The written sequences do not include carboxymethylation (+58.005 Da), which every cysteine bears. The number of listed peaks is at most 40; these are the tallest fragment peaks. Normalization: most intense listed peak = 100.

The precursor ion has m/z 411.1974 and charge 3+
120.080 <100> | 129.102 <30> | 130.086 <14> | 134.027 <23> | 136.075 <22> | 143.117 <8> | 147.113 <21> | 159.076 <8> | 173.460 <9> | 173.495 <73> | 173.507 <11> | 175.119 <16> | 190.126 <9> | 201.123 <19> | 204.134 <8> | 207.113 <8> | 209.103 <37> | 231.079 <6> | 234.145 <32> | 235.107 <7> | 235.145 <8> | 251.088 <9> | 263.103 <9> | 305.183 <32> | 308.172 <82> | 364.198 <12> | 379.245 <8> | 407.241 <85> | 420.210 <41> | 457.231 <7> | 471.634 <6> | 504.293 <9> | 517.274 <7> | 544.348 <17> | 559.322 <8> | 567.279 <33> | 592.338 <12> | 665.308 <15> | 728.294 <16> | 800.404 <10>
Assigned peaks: 120.08 = imm F, 129.10 = y1-H2O, 130.09 = y1-NH3, 147.11 = y1, 159.08 = int. AS, 209.10 = b2, 234.15 = y2, 235.11 = int. FD-CO, 263.10 = int. FD, 305.18 = y3, 308.17 = b3, 379.25 = a4, 407.24 = b4, 420.21 = y4, 504.29 = b5, 567.28 = y5, 665.31 = b6, 728.29 = y6
Match: AHVVPCFDASK
P(correct): 99%
Modified residues: only the fixed ones | Elemental formula: C54H82N14O17S | Monoisotopic mass: 1230.5703 Da | Mass error: +0.1 ppm | Explained intensity: 65% | Cleavages seen: 9 of 10 | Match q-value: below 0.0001 | Order not shown by the fragments: A1-H2

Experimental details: Sampled organism(s): Sus scrofa. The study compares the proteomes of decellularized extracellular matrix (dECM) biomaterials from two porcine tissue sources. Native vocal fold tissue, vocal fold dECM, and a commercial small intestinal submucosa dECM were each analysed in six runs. Conditions of this sample: material: vocal fold; treatment: decellularized. The protease used was trypsin. Spectrometer: Orbitrap Fusion.